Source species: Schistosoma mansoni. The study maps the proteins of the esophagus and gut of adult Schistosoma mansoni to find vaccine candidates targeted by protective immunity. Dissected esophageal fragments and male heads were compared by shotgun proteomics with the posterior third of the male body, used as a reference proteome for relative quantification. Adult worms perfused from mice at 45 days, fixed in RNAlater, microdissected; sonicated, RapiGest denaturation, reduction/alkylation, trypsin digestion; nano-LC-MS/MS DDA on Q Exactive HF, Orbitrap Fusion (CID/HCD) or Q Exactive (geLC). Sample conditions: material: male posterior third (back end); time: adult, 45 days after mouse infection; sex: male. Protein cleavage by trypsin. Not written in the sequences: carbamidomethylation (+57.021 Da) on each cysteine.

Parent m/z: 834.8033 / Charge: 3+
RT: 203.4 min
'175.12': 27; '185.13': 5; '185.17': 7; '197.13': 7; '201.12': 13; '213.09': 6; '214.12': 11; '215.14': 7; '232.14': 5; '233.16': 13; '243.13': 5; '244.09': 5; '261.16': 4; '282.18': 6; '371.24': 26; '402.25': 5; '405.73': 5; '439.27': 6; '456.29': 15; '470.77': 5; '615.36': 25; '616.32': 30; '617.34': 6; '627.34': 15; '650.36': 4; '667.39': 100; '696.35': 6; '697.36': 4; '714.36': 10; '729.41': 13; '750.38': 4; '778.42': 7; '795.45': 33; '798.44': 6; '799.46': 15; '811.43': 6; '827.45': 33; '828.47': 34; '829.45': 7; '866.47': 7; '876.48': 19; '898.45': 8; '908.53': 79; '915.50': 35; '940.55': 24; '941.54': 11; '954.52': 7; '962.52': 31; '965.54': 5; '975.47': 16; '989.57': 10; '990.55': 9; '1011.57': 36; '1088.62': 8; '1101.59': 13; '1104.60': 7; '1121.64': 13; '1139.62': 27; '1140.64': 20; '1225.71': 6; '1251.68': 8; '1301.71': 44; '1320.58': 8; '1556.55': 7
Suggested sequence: RNWAVSILAQLENVIQPNPALR
Estimated confidence: high
Mods: none | Chemical formula: C112H184N34O31 | Monoisotopic mass: 2501.3867 Da | Bond coverage: 12 of 21 | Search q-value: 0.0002 | Residues the ladder does not order: R1-V5, L11-E12, N13-V14, P17-N18, P19-L21
Peak labels: 175.12 (y1) | 185.13 (internal LA) | 201.12 (internal SI) | 214.12 (internal NV) | 215.14 (internal LE-CO) | 243.13 (internal LE) | 244.09 (internal EN) | 282.18 (internal PAL) | 439.27 (y4-NH3) | 456.29 (y4) | 470.77 (b8²⁺) | 617.34 (y11-NH3²⁺) | 627.34 (b5) | 650.36 (y6-NH3) | 667.39 (y6) | 696.35 (b6-H2O) | 714.36 (b6) | 778.42 (y7-NH3) | 795.45 (y7) | 799.46 (a7) | 827.45 (b7) | 908.53 (y8) | 940.55 (b8) | 1011.57 (b9) | 1121.64 (y10) | 1139.62 (b10)